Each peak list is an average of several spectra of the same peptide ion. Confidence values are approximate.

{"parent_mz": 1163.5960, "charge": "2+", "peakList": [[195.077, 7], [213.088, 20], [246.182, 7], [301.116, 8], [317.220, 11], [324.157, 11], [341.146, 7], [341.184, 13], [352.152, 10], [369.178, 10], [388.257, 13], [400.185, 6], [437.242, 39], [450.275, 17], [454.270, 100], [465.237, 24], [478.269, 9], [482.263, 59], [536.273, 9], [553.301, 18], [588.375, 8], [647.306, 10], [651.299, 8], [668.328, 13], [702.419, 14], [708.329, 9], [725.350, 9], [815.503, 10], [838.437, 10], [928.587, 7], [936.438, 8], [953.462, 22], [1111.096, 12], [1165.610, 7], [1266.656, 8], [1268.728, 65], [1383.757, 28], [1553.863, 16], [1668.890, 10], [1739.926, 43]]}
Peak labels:
y2 +VK: 246.182
y3 +A: 317.220
y4 +A: 388.257
y6 +SL: 588.375
y7 +N: 702.419
y8 +L: 815.503
y9 +L: 928.587
y12 +PNE: 1268.728
y13 +D: 1383.757
y15 +GI: 1553.863
y16 +D: 1668.890
y17 +A: 1739.926
PNE internal: 341.146
Proposed peptides:
#1 [+100.0160]-EMLIADGIDPNELLNSLAAVK: 99%
Explained intensity: 33%
Source protein: DNA-binding protein H-NS (hns, P0ACF8)
Residues: 63-83
Species: Escherichia coli
Stretches of unproven order: E1-I4, G7-I8, P10-E12, S16-L17, V20-K21

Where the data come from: The biological source of the sample is Escherichia coli. Which fragmentation method? HCD.